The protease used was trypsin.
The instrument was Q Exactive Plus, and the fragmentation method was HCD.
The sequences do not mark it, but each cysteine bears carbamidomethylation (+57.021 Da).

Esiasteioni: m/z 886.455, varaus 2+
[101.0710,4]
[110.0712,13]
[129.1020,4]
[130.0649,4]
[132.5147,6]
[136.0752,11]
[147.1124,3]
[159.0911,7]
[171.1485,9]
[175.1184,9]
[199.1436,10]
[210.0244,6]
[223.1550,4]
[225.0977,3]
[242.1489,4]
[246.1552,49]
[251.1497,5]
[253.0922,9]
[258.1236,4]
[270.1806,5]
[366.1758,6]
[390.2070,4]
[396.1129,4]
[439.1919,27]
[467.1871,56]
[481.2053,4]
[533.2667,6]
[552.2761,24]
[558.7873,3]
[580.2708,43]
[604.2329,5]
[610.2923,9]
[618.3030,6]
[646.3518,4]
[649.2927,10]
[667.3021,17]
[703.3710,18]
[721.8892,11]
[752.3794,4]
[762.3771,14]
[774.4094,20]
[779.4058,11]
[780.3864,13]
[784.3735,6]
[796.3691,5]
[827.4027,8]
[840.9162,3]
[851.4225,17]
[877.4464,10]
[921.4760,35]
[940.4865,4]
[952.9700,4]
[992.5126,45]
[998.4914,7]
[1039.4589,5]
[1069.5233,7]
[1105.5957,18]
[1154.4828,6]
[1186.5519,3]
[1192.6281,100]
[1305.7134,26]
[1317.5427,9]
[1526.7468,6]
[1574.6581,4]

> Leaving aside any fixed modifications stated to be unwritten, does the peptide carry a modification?
No.

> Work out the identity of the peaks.
110.0712 = Imm-H | 175.1184 = y1 | 223.1550 = HI-CO internal | 225.0977 = DH-CO internal | 242.1489 = AGL internal | 246.1552 = y2 | 251.1497 = HI internal | 253.0922 = DH internal | 366.1758 = DHI internal | 439.1919 = a4 | 467.1871 = b4 | 481.2053 = DDHI internal | 533.2667 = y5 | 552.2761 = a5 | 580.2708 = b5 | 646.3518 = y6 | 649.2927 = b6-H2O | 667.3021 = b6 | 703.3710 = y7 | 721.8892 = y14++ | 762.3771 = b7-H2O | 774.4094 = y8 | 779.4058 = y15++ | 780.3864 = b7 | 851.4225 = b8 | 877.4464 = prec-H2O++ | 921.4760 = y9 | 992.5126 = y10 | 998.4914 = b9 | 1069.5233 = b10 | 1105.5957 = y11 | 1192.6281 = y12 | 1305.7134 = y13 | 1526.7468 = b15

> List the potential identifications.
VDDHISLAFAGLTADAR (prob. 0.99)
Probably mixed in: VVAWYDNEWGYSQR (2+, m/z 886.90): 199.1436 = b2 | 270.1806 = b3 | 390.2070 = y3 | 610.2923 = y5 | 796.3691 = y6 | 1039.4589 = y8 | 1154.4828 = y9 | 1317.5427 = y10 | 1574.6581 = y12